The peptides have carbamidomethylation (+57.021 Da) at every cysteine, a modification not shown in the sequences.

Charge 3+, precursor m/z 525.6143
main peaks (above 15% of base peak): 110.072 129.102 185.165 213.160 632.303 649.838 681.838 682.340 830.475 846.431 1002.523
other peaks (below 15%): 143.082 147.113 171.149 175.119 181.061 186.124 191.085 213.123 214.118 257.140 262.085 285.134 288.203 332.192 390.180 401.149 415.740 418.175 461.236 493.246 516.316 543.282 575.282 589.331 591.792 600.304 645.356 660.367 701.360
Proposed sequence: IVVNM[Oxidation]GVGEAKENAK (confidence 0.99)
Mods: oxidation on M5
Chemical formula: C66H115N19O23S
Explained intensity: 72%
Source protein: Large ribosomal subunit protein uL5 (rplE, C7GCZ3)
Position in protein: 34-48
Observed mass: 1573.821 Da
Fragment annotation:
185.17 a2+
846.43 y8+
213.16 b2+
129.10 y1-H2O+
1002.52 y10+
649.84 y13-CH4SO++
682.34 y13++ isotope
632.30 y12++
681.84 y13++
660.37 y6+
575.28 y11++
262.09 NM[Oxidation] internal
214.12 VN internal
186.12 VN-CO internal
147.11 y1+
600.30 y12-CH4SO++
543.28 y11-CH4SO++
493.25 y10-NH3++
418.18 VNM[Oxidation]G internal
332.19 y3+
461.24 y4+
589.33 y5+

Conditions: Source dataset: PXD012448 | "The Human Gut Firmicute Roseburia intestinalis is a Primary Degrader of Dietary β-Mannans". The origin of the sample is Roseburia intestinalis L1-82. Sample conditions: strain: L1-82; genome: PRJNA30005; medium: YCFA with 0.5% acetylated galactoglucomannan; time: mid-exponential phase. Proteins were digested with trypsin. How were the spectra acquired? On Q Exactive, using HCD.